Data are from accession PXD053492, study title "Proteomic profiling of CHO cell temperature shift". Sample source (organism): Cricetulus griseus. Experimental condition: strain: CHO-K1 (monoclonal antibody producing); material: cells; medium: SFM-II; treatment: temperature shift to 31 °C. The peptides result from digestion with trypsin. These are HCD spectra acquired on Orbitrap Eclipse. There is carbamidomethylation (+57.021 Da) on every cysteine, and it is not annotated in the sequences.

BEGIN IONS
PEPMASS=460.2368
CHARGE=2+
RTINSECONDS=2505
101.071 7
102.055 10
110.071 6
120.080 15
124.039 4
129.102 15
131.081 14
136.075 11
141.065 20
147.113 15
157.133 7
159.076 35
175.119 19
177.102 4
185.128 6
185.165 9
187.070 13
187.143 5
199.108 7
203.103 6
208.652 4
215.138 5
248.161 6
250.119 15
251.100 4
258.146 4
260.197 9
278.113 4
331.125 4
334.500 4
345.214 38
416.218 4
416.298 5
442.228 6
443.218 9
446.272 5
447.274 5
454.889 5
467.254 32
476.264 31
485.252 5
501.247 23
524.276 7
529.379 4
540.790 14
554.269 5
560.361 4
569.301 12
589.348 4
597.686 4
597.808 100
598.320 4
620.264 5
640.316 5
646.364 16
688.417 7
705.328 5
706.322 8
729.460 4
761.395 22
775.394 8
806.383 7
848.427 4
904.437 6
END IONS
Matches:
#1 ASDGIMVAR, probability 0.99
Modified residues: none | Elemental formula: C37H66N12O13S | Calculated mass: 918.4593 Da | Error: -0.3 ppm | Explained intensity: 24% | Cleavages seen: 6 of 8 | Neutral mass: 918.459 Da | Cleavage: one end was not made by the enzyme | Order not shown by the fragments: M6-A8
Annotated peaks:
131.08: a2
141.07: b2-H2O
159.08: b2
175.12: y1
331.13: b4
476.26: y4
589.35: y5
646.36: y6
761.40: y7
848.43: y8